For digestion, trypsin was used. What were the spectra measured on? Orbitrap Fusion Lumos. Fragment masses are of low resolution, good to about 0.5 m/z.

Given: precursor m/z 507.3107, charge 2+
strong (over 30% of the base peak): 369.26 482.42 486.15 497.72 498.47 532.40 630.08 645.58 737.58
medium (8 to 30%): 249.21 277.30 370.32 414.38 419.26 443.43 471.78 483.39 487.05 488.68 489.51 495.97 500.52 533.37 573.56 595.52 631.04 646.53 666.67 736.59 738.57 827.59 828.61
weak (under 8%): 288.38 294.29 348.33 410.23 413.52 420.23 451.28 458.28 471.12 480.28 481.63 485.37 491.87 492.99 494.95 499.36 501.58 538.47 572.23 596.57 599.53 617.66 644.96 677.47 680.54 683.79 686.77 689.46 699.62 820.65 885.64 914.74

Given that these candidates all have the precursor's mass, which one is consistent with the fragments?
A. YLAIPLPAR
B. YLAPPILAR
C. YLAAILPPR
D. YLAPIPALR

Answer: C
b and y ions that find a matching peak: 5 for A, 5 for B, 10 for C and 6 for D.

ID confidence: confident
Marked peaks:
249.21	a(2)
277.30	b(2)
348.33	b(3)
369.26	y(3)
370.32	y(3) isotope
419.26	b(4)
482.42	y(4)
483.39	y(4) isotope
498.47	parent-H2O 2+
532.40	b(5)
533.37	b(5) isotope
595.52	y(5)
596.57	y(5) isotope
645.58	b(6)
646.53	b(6) isotope
666.67	y(6)
737.58	y(7)
738.57	y(7) isotope